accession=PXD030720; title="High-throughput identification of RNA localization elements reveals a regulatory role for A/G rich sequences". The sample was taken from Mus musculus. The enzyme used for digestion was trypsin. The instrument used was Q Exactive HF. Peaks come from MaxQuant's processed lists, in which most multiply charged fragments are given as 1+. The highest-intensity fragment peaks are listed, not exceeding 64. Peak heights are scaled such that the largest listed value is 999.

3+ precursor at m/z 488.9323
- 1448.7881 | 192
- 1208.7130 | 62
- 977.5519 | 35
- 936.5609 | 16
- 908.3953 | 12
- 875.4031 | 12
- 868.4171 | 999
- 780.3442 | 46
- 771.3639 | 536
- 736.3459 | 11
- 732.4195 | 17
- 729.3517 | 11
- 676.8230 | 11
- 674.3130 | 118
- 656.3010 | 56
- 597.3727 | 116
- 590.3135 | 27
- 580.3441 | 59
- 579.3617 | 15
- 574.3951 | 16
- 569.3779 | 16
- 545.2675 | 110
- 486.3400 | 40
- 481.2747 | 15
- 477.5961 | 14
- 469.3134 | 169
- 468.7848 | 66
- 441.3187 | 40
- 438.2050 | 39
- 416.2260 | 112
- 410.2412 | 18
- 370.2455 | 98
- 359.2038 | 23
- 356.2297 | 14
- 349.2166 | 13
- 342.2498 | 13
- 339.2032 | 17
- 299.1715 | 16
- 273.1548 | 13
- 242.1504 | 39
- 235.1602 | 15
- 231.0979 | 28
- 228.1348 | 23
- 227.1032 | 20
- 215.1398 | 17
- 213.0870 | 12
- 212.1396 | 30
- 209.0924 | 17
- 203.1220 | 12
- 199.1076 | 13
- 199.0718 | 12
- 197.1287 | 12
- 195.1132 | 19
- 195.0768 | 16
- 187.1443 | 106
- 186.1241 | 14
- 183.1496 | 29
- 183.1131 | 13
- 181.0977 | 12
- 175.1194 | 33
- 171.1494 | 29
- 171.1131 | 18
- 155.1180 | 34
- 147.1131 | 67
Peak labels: 175.1194 -> y1, 359.2038 -> y3, 416.2260 -> y4, 545.2675 -> y5, 674.3130 -> y6, 771.3639 -> y7, 868.4171 -> y8, 370.2455 -> b4, 469.3134 -> b5, 235.1602 -> b5++, 597.3727 -> b6, 656.3010 -> y6-H2O, 579.3617 -> b6-H2O, 580.3441 -> b6-NH3, 339.2032 -> b7-NH3++, 342.2498 -> a4, 441.3187 -> a5, 569.3779 -> a6, 171.1131 -> int VA, 195.1132 -> int PP, 199.1076 -> int PE-CO, 209.0924 -> int PE-H2O, 227.1032 -> int PE, 228.1348 -> int VQ, 242.1504 -> int VAA, 299.1715 -> int AVQ
Proposed peptides: {"KVAAVQPPEEGPSR": "99%"}
Modifications: none
Elemental formula: C63H105N19O21
Monoisotopic mass: 1463.7732 Da
Mass error: +1.2 ppm
Protein: Eukaryotic translation initiation factor 4B (Eif4b, Q8BGD9)
Residues: 511-524
Measured neutral mass: 1463.775 Da